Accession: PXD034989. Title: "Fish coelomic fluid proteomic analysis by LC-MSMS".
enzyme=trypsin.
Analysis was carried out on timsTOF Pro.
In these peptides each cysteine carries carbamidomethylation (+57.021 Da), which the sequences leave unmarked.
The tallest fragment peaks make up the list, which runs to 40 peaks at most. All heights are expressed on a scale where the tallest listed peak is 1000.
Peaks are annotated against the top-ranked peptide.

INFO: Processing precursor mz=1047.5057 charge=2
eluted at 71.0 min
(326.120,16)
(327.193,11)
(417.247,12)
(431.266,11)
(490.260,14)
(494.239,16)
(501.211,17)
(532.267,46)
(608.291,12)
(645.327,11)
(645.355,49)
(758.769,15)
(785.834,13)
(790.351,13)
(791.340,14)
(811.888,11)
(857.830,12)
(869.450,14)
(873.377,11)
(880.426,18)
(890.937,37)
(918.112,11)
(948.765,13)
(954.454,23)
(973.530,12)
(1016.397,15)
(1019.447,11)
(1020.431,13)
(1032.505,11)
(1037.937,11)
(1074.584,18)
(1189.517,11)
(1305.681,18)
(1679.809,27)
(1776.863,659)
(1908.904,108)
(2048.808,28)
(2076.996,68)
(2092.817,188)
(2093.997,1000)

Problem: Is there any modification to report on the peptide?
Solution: Modifications to report: none.

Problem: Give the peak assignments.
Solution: y4 = 417.25; b5-H2O = 494.24; y5 = 532.27; y6 = 645.36; b8-H2O = 873.38; y16-NH3++ = 880.43; y17++ = 954.45; y9 = 973.53; b9 = 1020.43; y10 = 1074.58; y15 = 1679.81; y16 = 1776.86; p = 2094.00

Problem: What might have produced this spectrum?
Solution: VSMPPYDTETQSLIDAAQK
Confidence in the match: firm, 99%